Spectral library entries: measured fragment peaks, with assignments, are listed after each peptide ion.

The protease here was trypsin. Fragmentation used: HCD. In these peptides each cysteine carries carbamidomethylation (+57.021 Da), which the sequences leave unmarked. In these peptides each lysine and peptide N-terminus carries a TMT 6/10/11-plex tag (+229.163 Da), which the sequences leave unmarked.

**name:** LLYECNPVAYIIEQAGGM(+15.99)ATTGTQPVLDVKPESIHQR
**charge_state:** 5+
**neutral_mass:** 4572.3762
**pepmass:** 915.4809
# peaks
110.0704,11 [H immonium]
120.0798,8
133.0422,10 [C(cam) immonium]
136.0747,36 [Y immonium]
155.0694,10
169.1324,37 [int PV-CO]
175.1176,13 [y1]
197.1272,16 [int PV]
207.1115,10 [int AY-CO]
226.1177,10 [int QP]
230.1689,34 [tag ion]
235.1065,14 [int AY]
249.1584,13 [int LY-CO]
268.1642,10 [int PVA]
275.0792,12 [int CN]
277.1533,8 [int LY]
343.2520,9 [b1]
348.1898,14 [int AYI]
374.7240,11
376.2736,37
431.2262,7 [int PVAY]
456.3354,31 [b2]
466.2552,9
487.3055,8
504.3311,30
560.2847,16
587.3092,12
609.8182,11
612.3540,7 [y8^2]
619.3974,44 [b3]
640.3472,10 [y5]
661.8860,38 [y9^2]
686.3561,8
690.4085,60
719.3953,9 [y10^2]
748.4384,49 [b4]
775.9418,13 [y11^2]
817.4589,16
818.4647,20
866.4408,35 [y7]
874.0001,50 [y13^2]
880.4756,12 [a5]
897.5069,9
898.4915,15
908.4680,26 [b5]
929.5182,7 [y14-NH3^2]
944.4926,10
982.5193,11
994.5126,14 [a6]
1005.4823,8 [b6-NH3]
1017.0640,8 [y16^2]
1022.5098,100 [b6]
1067.5868,22 [y17^2]
1118.1064,7 [y18^2]
1223.6827,12
1252.1709,15
1252.6686,31
1287.6838,13
1289.6708,8 [b9]
1322.7675,10 [y9]
1343.2090,7
1416.7426,9
1437.7899,9 [y10]
1746.9946,11 [y13]
Probability: 0.99

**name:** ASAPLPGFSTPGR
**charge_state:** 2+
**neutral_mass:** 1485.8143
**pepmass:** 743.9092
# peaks
112.0861,7 [R-NH3 immonium]
120.0799,12 [F immonium]
155.0805,20 [int PG]
158.0913,6 [y1-NH3]
172.1068,11
175.1177,24 [y1]
183.1479,6 [int PL-CO]
188.1584,8
211.1428,5 [int PL]
215.1127,6 [y2-NH3]
230.1689,69 [tag ion]
269.1593,12
273.2108,33 [a1]
274.1533,11
301.2055,43 [b1]
302.1483,13 [int PGF]
312.1647,48 [y3-NH3]
329.1911,32 [y3]
360.2422,18 [a2]
371.1697,11
388.2369,66 [b2]
389.1794,8 [int PGFS]
430.2379,7 [y4]
431.2789,36 [a3]
441.2636,9 [b3-H2O]
454.2060,8
459.2736,79 [b3]
472.2162,11
490.2256,7 [int PGFST]
517.2693,8 [y5]
556.3253,25 [b4]
641.4138,30 [a5]
664.3373,6 [y6]
669.4085,87 [b5]
721.3557,6 [y7]
721.8957,18
734.9041,13 [prec-H2O^2]
774.3834,7
801.3828,16 [y8-NH3]
818.4091,61 [y8]
823.4811,18 [b7]
931.4914,7 [y9]
942.5551,10 [a8]
970.5479,10 [b8]
984.5200,10
1010.5363,4 [y10-H2O]
1011.5189,5 [y10-NH3]
1028.5444,82 [y10]
1057.5801,10 [b9]
1099.5818,24 [y11]
1130.6348,5 [a10]
1140.6188,4 [b10-H2O]
1142.5865,5
1158.6266,8 [b10]
1186.6128,46 [y12]
1257.6494,24
1284.6621,4
1285.6603,14
1287.6672,5
1311.6694,11
1314.6757,7
1328.6857,23
1329.6864,100
1331.6957,37
Probability: 0.99

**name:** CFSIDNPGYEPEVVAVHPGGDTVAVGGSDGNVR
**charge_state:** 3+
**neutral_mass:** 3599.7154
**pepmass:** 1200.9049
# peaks
110.0703,94 [H immonium]
136.0746,29 [Y immonium]
155.0803,11 [int PG]
175.1176,15 [y1]
199.1064,10 [int EP-CO]
227.1011,45 [int EP]
230.1687,14 [tag ion]
235.1174,14 [int HP]
274.1281,6
290.1478,6
298.1743,7
308.1696,5 [int AVH]
318.1427,7 [int PGY]
326.1688,35 [int PEV]
327.1278,12 [int DNP]
338.1323,6
362.2034,8 [a1]
390.1982,20 [b1]
397.2416,5
410.1644,6
419.1897,5
425.2367,11 [int PEVV]
445.2487,70 [y4]
447.1844,23 [int PGYE]
468.2786,5
496.2733,12 [int PEVVA]
509.2702,6 [a2]
537.2657,14 [b2]
552.2505,10
560.7645,11
598.2787,8
624.2968,30 [b3]
673.2779,7 [int PGYEPE]
698.3031,6
704.3271,5 [y7]
709.3854,8 [a4]
737.3799,21 [b4]
761.3477,23 [y8]
772.3459,5
788.8711,11 [y17-H2O^2]
852.4053,82 [b5]
860.4156,12 [y9]
931.4523,20 [y10]
938.4527,8 [a6]
949.4233,9 [b6-NH3]
966.4472,100 [b6]
1030.5193,8 [y11]
1103.4952,7 [b8-NH3]
1120.5209,30 [b8]
1131.5664,34 [y12]
1255.5885,11 [a9]
1283.5829,23 [b9]
1303.6158,7 [y14]
1360.6349,16 [y15]
1384.6300,5 [a10]
1395.6011,6 [b10-NH3]
1412.6243,41 [b10]
1439.6749,7 [y16-H2O]
1440.6718,9 [y16-NH3]
1457.6860,90 [y16]
1594.7445,15 [y17]
1694.8153,5
1764.8479,5 [y19]
1765.8497,6 [y19 iso1]
Probability: 0.99

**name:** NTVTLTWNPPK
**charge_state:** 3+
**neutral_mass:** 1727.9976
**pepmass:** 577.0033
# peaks
110.0705,15
120.0799,5
125.0700,3
132.0799,9
159.0905,100 [W immonium]
170.0590,5
184.1068,3
187.0856,4
187.1431,4 [int TL-CO]
214.0964,2
215.1377,3 [int TL]
230.1689,32 [tag ion]
237.1666,14 [y2^2]
248.1793,3
258.6689,2
260.1378,5 [int TW-CO]
284.1013,10
285.6925,19 [y3^2]
288.1322,3 [int TW]
298.1750,3
301.1278,3 [int WN]
306.1935,3
314.1854,4
323.1906,3
325.6872,22
344.2110,10 [b1]
361.7083,4
375.2702,2
376.2734,56 [y1]
401.2321,3
413.2507,2
417.2634,5 [a2]
427.2486,3 [b2-H2O]
430.2554,3
445.2581,28 [b2]
457.2939,3
472.3229,3
473.3254,93 [y2]
500.3002,5
514.2896,3
516.3306,9 [a3]
526.3140,4 [b3-H2O]
544.3253,35 [b3]
552.3673,5 [y3-H2O]
570.3769,49 [y3]
594.3510,2
601.3463,8
601.3841,3
617.3777,5 [a4]
625.3838,2
627.3618,25 [b4-H2O]
645.3722,59 [b4]
667.3933,3 [y4-NH3]
684.4197,7 [y4]
695.3849,3
714.4293,2
730.4610,8 [a5]
740.4442,11 [b5-H2O]
758.4551,30 [b5]
815.4777,6
831.5097,5 [a6]
841.4910,25 [b6-H2O]
859.5014,22 [b6]
933.5177,2
Probability: 0.99

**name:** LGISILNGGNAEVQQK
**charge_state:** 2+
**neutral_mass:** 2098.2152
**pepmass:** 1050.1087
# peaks
110.0705,6
173.1483,5
175.1550,4
176.1584,6
186.1517,3
188.1584,6
230.1689,100 [tag ion]
248.1794,5
258.1434,3 [int GIS]
313.2421,3
315.2576,17 [a1]
343.2523,22 [b1]
376.2735,30 [y1]
400.2734,41 [b2]
485.3619,22 [a3]
487.3037,5 [y2-NH3]
495.2841,4
504.3312,22 [y2]
513.3564,32 [b3]
556.3983,3
572.3932,6 [a4]
582.3777,9 [b4-H2O]
600.3877,54 [b4]
614.3796,3 [y3-H2O]
615.3608,10 [y3-NH3]
632.3885,29 [y3]
685.4764,18 [a5]
695.4608,8 [b5-H2O]
713.4708,28 [b5]
731.4561,19 [y4]
826.5534,18 [b6]
860.4974,8 [y5]
931.5333,6 [y6]
940.5959,10 [b7]
941.5905,10
997.6173,3 [b8]
1041.6012,4 [prec-NH3^2]
1042.0955,11
1045.5757,3 [y7]
1055.6425,4
1102.5969,4 [y8]
1159.6190,16 [y9]
1168.6796,5 [b10]
1169.6824,6 [b10 iso1]
1239.7234,4 [b11]
1240.7169,6
1256.6351,4 [y10-NH3]
1273.6595,9 [y10]
1274.6604,12 [y10 iso1]
1368.7572,7 [b12]
1369.7577,13
1386.7429,6 [y11]
1387.7438,12
1467.8276,3 [b13]
1468.8267,4 [b13 iso1]
1570.8387,3
1586.8494,3 [y13]
1587.8610,7
1596.8834,3
1757.9674,4
1926.0585,4
1942.0911,3
1943.0861,9
1945.0959,5
Probability: 0.99

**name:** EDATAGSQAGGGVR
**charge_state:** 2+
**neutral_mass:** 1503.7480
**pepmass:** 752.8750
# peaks
110.0704,13
112.0862,11 [R-NH3 immonium]
116.0698,7
136.0747,14
142.0964,7
158.0913,26 [y1-NH3]
175.1177,100 [y1]
186.1224,8
202.0810,9
230.1689,42 [tag ion]
251.1011,6
256.0736,6
257.1594,21 [y2-NH3]
261.0853,8
274.1859,11 [y2]
279.0960,27
299.0791,16
314.1803,8 [y3-NH3]
317.0897,6
330.1064,17
331.2166,13 [a1]
348.1168,27
354.1751,7
359.2107,16 [b1]
366.1270,12
371.2016,15 [y4-NH3]
388.2280,6 [y4]
428.2224,5 [y5-NH3]
444.1489,7
462.1607,22
474.2368,43 [b2]
480.1735,7
545.2728,12 [b3]
561.8206,5
579.2372,6
646.3229,27 [b4]
673.4390,12
717.3607,11 [b5]
723.3359,9
731.3659,9
735.3257,30
744.3716,15
774.3779,11 [b6]
788.3938,9 [y9]
859.4312,9 [y10]
860.4334,11
861.4084,8 [b7]
960.4781,8 [y11]
961.4799,14
989.4662,6 [b8]
990.4689,9
1031.5154,24 [y12]
1032.5175,50
1061.5067,5
1146.5421,10 [y13]
1147.5442,23
1232.5698,6
1276.5848,13
1330.6010,7
1331.6056,8
1333.6068,6
1347.6210,26
1348.6208,58
1350.6304,43
Probability: 0.99